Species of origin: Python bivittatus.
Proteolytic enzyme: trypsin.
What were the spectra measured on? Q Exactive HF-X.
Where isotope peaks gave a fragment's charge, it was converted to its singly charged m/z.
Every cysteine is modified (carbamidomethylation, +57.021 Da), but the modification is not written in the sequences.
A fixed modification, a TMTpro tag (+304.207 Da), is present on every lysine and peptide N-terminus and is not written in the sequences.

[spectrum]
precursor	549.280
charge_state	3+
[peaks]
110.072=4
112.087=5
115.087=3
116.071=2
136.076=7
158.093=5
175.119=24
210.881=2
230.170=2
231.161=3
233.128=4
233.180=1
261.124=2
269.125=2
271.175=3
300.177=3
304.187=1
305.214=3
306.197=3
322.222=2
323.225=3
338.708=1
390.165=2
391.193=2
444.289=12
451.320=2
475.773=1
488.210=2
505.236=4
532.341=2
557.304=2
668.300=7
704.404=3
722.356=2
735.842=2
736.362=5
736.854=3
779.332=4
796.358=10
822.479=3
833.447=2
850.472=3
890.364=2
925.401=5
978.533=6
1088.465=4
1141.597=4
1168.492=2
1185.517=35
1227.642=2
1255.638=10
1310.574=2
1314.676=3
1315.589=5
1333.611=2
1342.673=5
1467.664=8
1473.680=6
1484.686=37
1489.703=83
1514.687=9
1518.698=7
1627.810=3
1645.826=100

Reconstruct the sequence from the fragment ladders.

Precursor m/z 549.280, charge 3+, neutral mass 1644.818 Da.

The y ladder begins at 19.018 (water plus a proton) and is read from the C-terminus:
y1 175.119: +156.101 = R
y3 391.193: +216.074 = a mass that would fit D + T, or E + S
y4 505.236: +114.043 = N
y5 668.300: +163.064 = Y
y6 796.358: +128.058 = Q
y7 925.401: +129.043 = E
y8 1088.465: +163.064 = Y
y9 1185.517: +97.052 = P
The whole peptide (MH+) lies 460.31 above the last y ion, matching R with the terminal +304.21

Here is the b series, read from the N-terminus and starting from a proton (1.007):
b? 850.472: +849.465 = a gap of unknown composition
b? 978.533: +128.061 = Q
b? 1141.597: +163.064 = Y
b? 1255.638: +114.041 = N
b? 1342.673: +87.035 = S
MH+ less water exceeds the last b ion by 285.14, corresponding to a mass that would fit E + R, or V + W

Joining the ladders at b 1342.673 and y 175.119: 129.04 = E

The matching sequence is RPYEQYNSER, which has a calculated mass of 1644.818 Da.

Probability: 99%
Fragment assignments: y_1 at 175.119 | y_3 at 391.193 | y_4 at 505.236 | y_5 at 668.300 | y_6 at 796.358 | y_7 at 925.401 | y_8 at 1088.465 | y_9 at 1185.517 | b_1²⁺ at 231.161 | b_4 at 850.472 | b_5 at 978.533 | b_6 at 1141.597 | b_7 at 1255.638 | b_8 at 1342.673 | b_9²⁺ at 736.362 | y_1-NH3 at 158.093 | y_4-NH3 at 488.210 | y_6-NH3 at 779.332 | y_6-NH3²⁺ at 390.165 | y_9-NH3 at 1168.492 | b_2-NH3²⁺ at 271.175 | b_3-NH3 at 704.404 | b_4-NH3 at 833.447 | a_4 at 822.479 | a_7 at 1227.642 | a_8 at 1314.676 | parent at 1645.826 | immonium R-NH3 at 112.087 | immonium Y at 136.076 | intact tag at 305.214